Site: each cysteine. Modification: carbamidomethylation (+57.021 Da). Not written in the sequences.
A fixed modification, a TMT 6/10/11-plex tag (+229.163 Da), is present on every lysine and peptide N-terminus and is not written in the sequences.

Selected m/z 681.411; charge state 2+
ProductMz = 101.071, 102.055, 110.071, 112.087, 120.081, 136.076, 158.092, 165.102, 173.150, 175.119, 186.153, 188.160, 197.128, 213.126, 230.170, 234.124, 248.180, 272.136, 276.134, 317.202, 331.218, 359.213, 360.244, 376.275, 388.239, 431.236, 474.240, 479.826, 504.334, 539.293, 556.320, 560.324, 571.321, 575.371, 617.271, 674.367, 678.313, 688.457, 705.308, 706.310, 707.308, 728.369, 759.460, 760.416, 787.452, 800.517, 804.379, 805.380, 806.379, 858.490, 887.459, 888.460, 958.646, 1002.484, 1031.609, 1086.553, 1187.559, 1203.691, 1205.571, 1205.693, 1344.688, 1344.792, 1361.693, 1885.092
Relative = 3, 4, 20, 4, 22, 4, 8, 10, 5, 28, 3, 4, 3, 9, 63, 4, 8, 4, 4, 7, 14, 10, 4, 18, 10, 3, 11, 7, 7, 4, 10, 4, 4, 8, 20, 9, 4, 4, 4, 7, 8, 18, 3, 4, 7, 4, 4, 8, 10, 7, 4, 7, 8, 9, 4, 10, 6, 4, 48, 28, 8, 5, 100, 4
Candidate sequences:
1. TTQNLAQK [0.90]
Formula: C53[13C]8H106N14[15N]2O18 | Cleavages seen: 6 of 7 | Source protein: Vesicle-associated membrane protein 5 (VAMP5, O95183) | Position in protein: 54-61 | Protein's organism: Homo sapiens
Peaks accounted for:
- immonium Q, 101.071
- tag ion, 230.170
- b1, 331.218
- y1, 376.275
- y2, 504.334
- b3, 560.324
- y3, 575.371
- b4, 674.367
- y4, 688.457
- a5, 759.460
- b5, 787.452
- b6, 858.490
- y7, 1031.609

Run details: The sample comes from Homo sapiens. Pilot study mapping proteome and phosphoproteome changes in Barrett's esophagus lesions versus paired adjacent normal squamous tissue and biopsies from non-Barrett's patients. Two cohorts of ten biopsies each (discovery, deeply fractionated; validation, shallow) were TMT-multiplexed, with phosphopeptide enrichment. The sample: material: esophageal biopsy; multiplexed: Barrett's esophagus, paired adjacent normal and non-Barrett's control biopsies. Proteolytic enzyme: trypsin. Run on Q Exactive HF-X. These are deconvoluted peaks, so an ion of higher charge, the precursor included, can appear at its 1+ m/z.